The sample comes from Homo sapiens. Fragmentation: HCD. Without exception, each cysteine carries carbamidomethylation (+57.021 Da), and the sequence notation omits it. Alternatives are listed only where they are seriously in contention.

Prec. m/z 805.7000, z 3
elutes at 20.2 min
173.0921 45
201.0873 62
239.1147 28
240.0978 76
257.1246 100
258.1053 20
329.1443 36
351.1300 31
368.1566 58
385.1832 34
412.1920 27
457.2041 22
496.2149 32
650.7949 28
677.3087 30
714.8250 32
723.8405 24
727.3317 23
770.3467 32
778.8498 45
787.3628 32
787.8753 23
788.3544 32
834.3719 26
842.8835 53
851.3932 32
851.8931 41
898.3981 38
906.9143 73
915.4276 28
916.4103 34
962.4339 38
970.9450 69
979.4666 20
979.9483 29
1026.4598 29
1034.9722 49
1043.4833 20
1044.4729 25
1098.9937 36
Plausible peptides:
  AEQQQQQQQQQQQQHQHQQ with an M+1 precursor (0.60)
  AEQQQ(deam)QQQQQQQQQHQHQQ (0.15)
Neutral mass: 2414.078 Da (M+1 peak)
What each peak is for the leading candidate: a2+ at 173.0921; b2+ at 201.0873; y2-H2O+ at 257.1246; y2-NH3+ at 258.1053; b3+ at 329.1443; int. QQQ at 385.1832; y3+ at 412.1920; b4+ at 457.2041; y10-NH3++ at 650.7949; y5+ at 677.3087; y11-NH3++ at 714.8250; y12-NH3++ at 778.8498; y12++ at 787.3628; y6-NH3+ at 788.3544; y13-NH3++ at 842.8835; y13++ at 851.3932; y13++ 13C at 851.8931; y14-NH3++ at 906.9143; y14++ at 915.4276; y7-NH3+ at 916.4103; y15-NH3++ at 970.9450; y15++ at 979.4666; y16-NH3++ at 1034.9722; y16++ at 1043.4833; y8-NH3+ at 1044.4729; y17-NH3++ at 1098.9937